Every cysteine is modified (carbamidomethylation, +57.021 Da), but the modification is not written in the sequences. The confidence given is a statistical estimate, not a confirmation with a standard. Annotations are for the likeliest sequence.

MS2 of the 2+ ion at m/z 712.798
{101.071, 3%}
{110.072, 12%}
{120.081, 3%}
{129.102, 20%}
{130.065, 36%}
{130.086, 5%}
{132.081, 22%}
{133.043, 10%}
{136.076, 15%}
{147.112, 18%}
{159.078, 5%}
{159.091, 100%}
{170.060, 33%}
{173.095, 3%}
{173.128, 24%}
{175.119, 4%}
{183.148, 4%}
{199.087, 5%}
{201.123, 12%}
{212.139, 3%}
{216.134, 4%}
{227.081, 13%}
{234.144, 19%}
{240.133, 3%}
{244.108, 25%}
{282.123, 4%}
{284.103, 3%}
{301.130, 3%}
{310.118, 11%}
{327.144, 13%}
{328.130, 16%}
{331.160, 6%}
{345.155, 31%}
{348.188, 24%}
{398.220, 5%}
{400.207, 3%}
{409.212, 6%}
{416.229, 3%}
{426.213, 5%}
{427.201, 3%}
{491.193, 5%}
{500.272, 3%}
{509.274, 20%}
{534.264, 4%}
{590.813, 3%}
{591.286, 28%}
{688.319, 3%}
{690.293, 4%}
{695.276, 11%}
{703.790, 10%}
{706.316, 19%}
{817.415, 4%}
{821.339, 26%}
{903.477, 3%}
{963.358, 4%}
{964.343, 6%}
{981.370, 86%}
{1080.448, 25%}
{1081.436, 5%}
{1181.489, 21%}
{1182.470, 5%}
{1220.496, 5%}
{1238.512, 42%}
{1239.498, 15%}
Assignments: 147.11 -> y1 +K, 234.14 -> y2 +S, 348.19 -> y3 +N, 534.26 -> y4 +W, 591.29 -> y5 +G, 706.32 -> y6 +D, 821.34 -> y7 +D, 981.37 -> y8 +C, 491.19 -> y8++, 1080.45 -> y9 +V, 1181.49 -> y10 +T, 1238.51 -> y11 +G, 244.11 -> b2 +WG, 345.16 -> b3 +T, 129.10 -> y1-H2O, 130.09 -> y1-NH3, 216.13 -> y2-H2O, 331.16 -> y3-NH3, 963.36 -> y8-H2O, 964.34 -> y8-NH3, 1220.50 -> y11-H2O, 327.14 -> b3-H2O, 426.21 -> b4-H2O, 703.79 -> precursor-H2O++, 173.13 -> TV-CO internal, 201.12 -> TV internal, 301.13 -> WN internal, 133.04 -> Imm-C(cam), 159.09 -> Imm-W
Candidate sequences:
- WGTVCDDGWNSK	0.99
Calculated monoisotopic mass: 1423.5827 Da
Matched intensity: 67%
Bond coverage: 11 of 11
Measured neutral mass: 1423.581 Da
Order not fixed by the main ion series: none

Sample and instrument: Derived from Homo sapiens. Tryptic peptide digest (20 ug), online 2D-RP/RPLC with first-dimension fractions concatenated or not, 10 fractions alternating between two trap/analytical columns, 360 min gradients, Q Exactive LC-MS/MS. Sample details: fraction: 02. Digestion of the proteins employed trypsin. The technique used to fragment the peptides was HCD.